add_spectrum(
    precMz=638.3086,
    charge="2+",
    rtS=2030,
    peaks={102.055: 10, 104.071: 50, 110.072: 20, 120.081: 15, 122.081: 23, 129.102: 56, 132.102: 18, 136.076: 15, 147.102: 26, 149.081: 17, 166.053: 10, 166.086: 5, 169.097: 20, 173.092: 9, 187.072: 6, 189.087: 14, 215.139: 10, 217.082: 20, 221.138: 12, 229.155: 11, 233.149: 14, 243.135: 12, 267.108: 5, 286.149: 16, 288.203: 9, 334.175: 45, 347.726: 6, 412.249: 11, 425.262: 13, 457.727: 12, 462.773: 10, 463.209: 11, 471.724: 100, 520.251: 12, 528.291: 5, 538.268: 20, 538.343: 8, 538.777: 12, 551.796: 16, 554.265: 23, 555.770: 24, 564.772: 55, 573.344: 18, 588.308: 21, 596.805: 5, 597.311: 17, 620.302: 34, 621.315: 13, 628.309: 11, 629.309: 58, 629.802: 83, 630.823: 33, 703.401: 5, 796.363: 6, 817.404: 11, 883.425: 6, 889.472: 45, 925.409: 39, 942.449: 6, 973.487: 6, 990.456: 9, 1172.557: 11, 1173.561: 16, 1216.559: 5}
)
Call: RERGEGQEPAF
Match confidence: firm
Close rivals: none
Mods: none
Chemical formula: C53H82N18O19
Theoretical neutral mass: 1274.6004 Da
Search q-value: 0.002
Source protein: E3 ubiquitin-protein ligase BRE1A (RNF20, Q5VTR2)
Residues: 146-156
Neutral mass: 1274.603 Da
Assignments:
* 471.724 = b8++
* 629.802 = precursor-NH3++
* 629.309 = precursor-H2O++
* 334.175 = y3
* 925.409 = b8-NH3
* 555.770 = b10++
* 286.149 = b2
* 120.081 = F immonium
* 520.251 = b9++
* 463.209 = b8-NH3++
* 628.309 = b5
* 102.055 = E immonium
* 990.456 = y9
* 942.449 = b8
* 796.363 = b7-NH3
* 166.086 = y1

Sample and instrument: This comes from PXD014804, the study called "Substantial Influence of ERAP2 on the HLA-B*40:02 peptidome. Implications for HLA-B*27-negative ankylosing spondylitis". Source organism: Homo sapiens. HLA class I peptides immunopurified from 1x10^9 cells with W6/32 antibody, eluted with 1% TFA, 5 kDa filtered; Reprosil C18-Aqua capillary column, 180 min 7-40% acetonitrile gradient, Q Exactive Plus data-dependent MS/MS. Experimental condition: strain: HMy2.C1R transfected with HLA-B*40:02; material: B lymphoblastoid cells; extract: HLA class I-bound peptides (W6/32 immunoaffinity, acid elution). Protease: none. Precursor fragmentation: HCD.